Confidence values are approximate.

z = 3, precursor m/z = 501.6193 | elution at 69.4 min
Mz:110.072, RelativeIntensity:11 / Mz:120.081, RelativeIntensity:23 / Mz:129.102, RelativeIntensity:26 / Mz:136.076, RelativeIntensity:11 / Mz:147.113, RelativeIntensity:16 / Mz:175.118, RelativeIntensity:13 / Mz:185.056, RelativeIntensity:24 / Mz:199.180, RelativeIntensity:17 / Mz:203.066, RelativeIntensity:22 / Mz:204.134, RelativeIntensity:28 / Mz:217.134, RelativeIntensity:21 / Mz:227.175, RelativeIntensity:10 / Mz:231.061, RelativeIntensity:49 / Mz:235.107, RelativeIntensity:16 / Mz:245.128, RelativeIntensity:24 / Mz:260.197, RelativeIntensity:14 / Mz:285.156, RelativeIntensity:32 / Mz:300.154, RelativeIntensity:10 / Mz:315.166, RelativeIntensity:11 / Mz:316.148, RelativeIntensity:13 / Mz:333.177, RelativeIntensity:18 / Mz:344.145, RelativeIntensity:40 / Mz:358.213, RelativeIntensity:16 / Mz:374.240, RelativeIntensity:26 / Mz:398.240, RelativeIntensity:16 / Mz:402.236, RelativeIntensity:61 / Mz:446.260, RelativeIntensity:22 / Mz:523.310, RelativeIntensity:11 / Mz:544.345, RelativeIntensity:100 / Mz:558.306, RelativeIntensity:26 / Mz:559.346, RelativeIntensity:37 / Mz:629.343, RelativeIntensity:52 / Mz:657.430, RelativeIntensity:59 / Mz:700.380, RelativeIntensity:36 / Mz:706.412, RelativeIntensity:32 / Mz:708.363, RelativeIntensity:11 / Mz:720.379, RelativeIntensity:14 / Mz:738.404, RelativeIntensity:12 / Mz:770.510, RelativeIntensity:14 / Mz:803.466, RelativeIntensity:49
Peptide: KLGAMGAAPFLLEGK (prob. 0.99)
Modifications: none
Elemental formula: C69H115N17O18S
Mass error: +2.3 ppm
Intensity explained: 53%
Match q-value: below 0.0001
Protein's organism: Paracoccus denitrificans
Precursor neutral mass: 1501.836 Da
Order taken from the database: K1-G6
Peak annotations: imm(F) = 120.081, y1-H2O = 129.102, y1 = 147.113, LL-CO internal = 199.180, y2 = 204.134, PF-CO internal = 217.134, LL internal = 227.175, PF internal = 245.128, LEG internal = 300.154, y3-H2O = 315.166, y3-NH3 = 316.148, y3 = 333.177, PFL internal = 358.213, y7++ = 402.236, y4 = 446.260, b6 = 558.306, y5 = 559.346, b7 = 629.343, b8 = 700.380, y6 = 706.412, y7 = 803.466
Looks chimeric with: DDLLGINLK (2+, m/z 500.79): b2 = 231.061, y2 = 260.197, b3 = 344.145, y3 = 374.240, y5 = 544.345, y6 = 657.430, y7 = 770.510

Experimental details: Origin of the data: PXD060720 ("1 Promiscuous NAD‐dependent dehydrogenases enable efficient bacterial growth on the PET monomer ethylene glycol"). Sample: Paracoccus denitrificans SD1. Experimental condition: material: cells. Proteolysis: trypsin. Instrument = Orbitrap Exploris 480; fragmentation = HCD.